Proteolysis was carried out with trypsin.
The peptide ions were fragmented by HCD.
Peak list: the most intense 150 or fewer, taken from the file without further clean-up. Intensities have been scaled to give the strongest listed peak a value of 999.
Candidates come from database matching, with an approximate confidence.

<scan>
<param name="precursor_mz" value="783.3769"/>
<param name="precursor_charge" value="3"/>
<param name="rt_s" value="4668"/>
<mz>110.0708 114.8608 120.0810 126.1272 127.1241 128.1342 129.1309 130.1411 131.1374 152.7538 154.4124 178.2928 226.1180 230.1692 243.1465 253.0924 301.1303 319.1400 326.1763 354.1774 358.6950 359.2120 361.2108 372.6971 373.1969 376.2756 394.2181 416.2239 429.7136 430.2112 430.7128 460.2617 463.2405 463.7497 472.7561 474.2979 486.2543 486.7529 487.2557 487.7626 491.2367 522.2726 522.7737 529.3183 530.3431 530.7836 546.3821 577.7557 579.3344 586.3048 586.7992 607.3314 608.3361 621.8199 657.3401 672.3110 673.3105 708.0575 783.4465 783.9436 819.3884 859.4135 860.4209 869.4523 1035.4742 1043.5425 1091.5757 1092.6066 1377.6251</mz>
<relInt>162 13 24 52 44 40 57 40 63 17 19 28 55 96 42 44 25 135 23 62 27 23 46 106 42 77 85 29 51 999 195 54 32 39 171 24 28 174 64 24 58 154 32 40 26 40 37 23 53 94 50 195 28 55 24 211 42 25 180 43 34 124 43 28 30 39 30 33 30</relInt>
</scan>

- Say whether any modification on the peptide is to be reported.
  Yes. To be listed: a TMT 6/10/11-plex tag on the N-terminus.

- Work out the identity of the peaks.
  m/z 110.0708: imm H
m/z 120.0810: imm F
m/z 126.1272: tag reporter
m/z 127.1241: tag reporter
m/z 128.1342: tag reporter
m/z 129.1309: tag reporter
m/z 130.1411: tag reporter
m/z 131.1374: tag reporter
m/z 226.1180: internal PGA
m/z 230.1692: tag ion
m/z 253.0924: internal HD
m/z 301.1303: y2-H2O+
m/z 319.1400: y2+
m/z 354.1774: internal PGAQ
m/z 359.2120: b1+
m/z 372.6971: b4++
m/z 373.1969: b4++ isotope
m/z 430.2112: b5++
m/z 430.7128: b5++ isotope
m/z 460.2617: b2+
m/z 486.7529: b6++
m/z 487.2557: b6++ isotope
m/z 491.2367: internal PGAQH
m/z 522.2726: b7++
m/z 522.7737: b7++ isotope
m/z 579.3344: a3+
m/z 586.3048: b8++
m/z 607.3314: b3+
m/z 608.3361: b3+ isotope
m/z 621.8199: b9++
m/z 657.3401: b10++
m/z 672.3110: y6+
m/z 673.3105: y6+ isotope
m/z 819.3884: y7+
m/z 859.4135: b5+
m/z 860.4209: b5+ isotope
m/z 1043.5425: b7+

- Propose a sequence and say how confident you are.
  (tmt)-ETFHDIAQAASEFPGAQHY (99%)

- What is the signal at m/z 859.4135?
  The m/z 859.4135 peak is b5+, meaning the first 5 residues (ETFHD), charge 1+.